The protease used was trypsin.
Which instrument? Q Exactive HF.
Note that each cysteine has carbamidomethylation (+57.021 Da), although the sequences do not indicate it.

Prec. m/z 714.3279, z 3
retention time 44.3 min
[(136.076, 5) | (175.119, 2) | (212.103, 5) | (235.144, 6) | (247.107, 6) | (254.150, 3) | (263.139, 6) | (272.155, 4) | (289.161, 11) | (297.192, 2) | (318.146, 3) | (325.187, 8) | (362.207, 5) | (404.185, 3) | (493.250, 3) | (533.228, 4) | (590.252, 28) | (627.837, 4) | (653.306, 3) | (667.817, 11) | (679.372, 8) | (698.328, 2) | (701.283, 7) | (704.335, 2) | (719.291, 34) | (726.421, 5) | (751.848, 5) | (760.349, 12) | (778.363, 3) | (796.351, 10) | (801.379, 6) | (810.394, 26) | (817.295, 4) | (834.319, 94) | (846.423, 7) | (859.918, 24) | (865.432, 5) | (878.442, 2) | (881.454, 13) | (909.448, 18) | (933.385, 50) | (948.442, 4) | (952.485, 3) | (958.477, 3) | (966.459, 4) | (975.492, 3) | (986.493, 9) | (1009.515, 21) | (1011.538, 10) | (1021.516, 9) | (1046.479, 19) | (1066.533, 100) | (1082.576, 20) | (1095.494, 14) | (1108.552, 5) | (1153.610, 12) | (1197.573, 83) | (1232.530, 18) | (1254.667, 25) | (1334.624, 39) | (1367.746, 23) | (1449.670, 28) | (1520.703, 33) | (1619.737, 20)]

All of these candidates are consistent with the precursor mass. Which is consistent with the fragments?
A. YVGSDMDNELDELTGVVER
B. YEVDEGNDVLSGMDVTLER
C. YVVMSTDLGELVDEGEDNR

C; YVVMSTDLGELVDEGEDNR.

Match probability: 0.99
Fragment assignments:
136.076 Imm-Y
175.119 y1
235.144 a2
263.139 b2
289.161 y2
318.146 VMS internal
362.207 b3
404.185 y3
493.250 b4
533.228 y4
590.252 y5
701.283 y6-H2O
719.291 y6
796.351 b7
817.295 y7-NH3
834.319 y7
909.448 b8
933.385 y8
948.442 b9-H2O
966.459 b9
1046.479 y9
1095.494 b10
1232.530 y11
Further peaks fit a co-eluting peptide: VAGPVVVADHMGGAAMYELVR/3 at m/z 714.70, with b4 325.187, y5 679.372, y7 881.454, y8 952.485, y9 1009.515, y10 1066.533, y11 1197.573, y12 1334.624, y14 1520.703